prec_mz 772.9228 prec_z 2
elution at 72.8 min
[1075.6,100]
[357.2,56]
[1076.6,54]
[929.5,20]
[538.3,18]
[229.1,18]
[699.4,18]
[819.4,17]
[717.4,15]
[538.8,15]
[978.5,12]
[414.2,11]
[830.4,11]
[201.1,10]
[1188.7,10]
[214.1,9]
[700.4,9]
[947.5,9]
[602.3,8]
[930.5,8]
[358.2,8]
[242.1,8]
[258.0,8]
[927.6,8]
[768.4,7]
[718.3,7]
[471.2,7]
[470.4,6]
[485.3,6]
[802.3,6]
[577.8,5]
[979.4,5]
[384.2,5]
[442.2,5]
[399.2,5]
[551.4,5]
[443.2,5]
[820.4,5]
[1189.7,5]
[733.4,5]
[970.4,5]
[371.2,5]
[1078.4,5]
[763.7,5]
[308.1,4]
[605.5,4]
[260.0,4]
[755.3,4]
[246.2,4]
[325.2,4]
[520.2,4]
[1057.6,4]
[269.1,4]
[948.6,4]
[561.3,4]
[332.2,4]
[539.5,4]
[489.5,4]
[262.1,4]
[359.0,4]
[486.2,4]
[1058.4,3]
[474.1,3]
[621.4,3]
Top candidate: VEQLPPLYMDLVK
Confidence in the match: 0.99
PTMs: none
Formula: C72H117N15O20S
Theoretical neutral mass: 1543.8320 Da
Explained intensity: 51%
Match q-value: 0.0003
Order not fixed by the main ion series: V1-E2, P6-L7, M9-L11, V12-K13
Peaks accounted for: 201.1 (a(2)+); 229.1 (b(2)+); 246.2 (y(2)+); 357.2 (b(3)+); 358.2 (b(3)+ iso1); 442.2 (a(4)+); 470.4 (b(4)+); 538.3 (y(9)++); 605.5 (y(5)+); 768.4 (y(6)+); 978.5 (y(8)+); 979.4 (y(8)+ iso1); 1057.6 (y(9)-H2O+); 1058.4 (y(9)-H2O+ iso1); 1075.6 (y(9)+); 1076.6 (y(9)+ iso1); 1188.7 (y(10)+); 1189.7 (y(10)+ iso1)

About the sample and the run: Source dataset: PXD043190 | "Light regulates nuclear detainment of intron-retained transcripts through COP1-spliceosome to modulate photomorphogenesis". The specimen is from Arabidopsis thaliana. Sample details: genotype: DCS5 overexpression (YFP tag); treatment: immunoprecipitation bait DCS5 (YFP tag). Proteolytic enzyme: trypsin. Spectra were recorded on Orbitrap Fusion using HCD fragmentation. Fragment m/z values are accurate only to about 0.5.